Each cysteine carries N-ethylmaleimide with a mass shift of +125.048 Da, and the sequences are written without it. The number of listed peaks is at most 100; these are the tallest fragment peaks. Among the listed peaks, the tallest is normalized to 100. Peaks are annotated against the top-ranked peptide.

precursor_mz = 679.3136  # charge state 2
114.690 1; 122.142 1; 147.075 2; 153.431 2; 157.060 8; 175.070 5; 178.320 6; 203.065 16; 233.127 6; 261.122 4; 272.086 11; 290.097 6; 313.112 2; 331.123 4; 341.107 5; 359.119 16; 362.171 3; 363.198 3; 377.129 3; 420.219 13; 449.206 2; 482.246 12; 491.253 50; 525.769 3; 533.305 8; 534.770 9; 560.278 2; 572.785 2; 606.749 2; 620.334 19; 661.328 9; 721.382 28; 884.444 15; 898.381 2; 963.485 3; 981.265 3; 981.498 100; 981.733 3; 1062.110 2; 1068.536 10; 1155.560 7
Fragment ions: y9+ 981.498, y9++ 491.253, y7+ 721.382, y6+ 620.334, b2+ 203.065, b4-H2O+ 359.119, y8+ 884.444, y4+ 420.219, y9-H2O++ 482.246, b3-H2O+ 272.086, y10+ 1068.536, y10++ 534.770, y5+ 533.305, y11+ 1155.560, PY-CO internal 233.127, b3+ 290.097, a2+ 175.070, PY internal 261.122, y9-H2O+ 963.485, b4+ 377.129, PYT internal 362.171, y3+ 363.198
Candidate peptides:
* SDSSPYTSLGSTR [99%]
Modified residues: none | Calculated monoisotopic mass: 1356.6157 Da | Explained intensity: 85% | Source protein: Golgi-body localization protein domain-domain containing protein (FGENESH: predicted gene_14.17, A0A0K3CTQ6) | Protein positions: 3190-3202 | Order taken from the database: S1-D2, S11-R13

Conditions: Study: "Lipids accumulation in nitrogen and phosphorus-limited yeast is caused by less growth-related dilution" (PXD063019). Species listed for the study: Yarrowia lipolytica and Rhodotorula toruloides. Sample details: strain: IFO0880; material: cells; method: label-free data-dependent acquisition, Orbitrap Fusion Lumos. Digested with trypsin. Fragmentation used: HCD.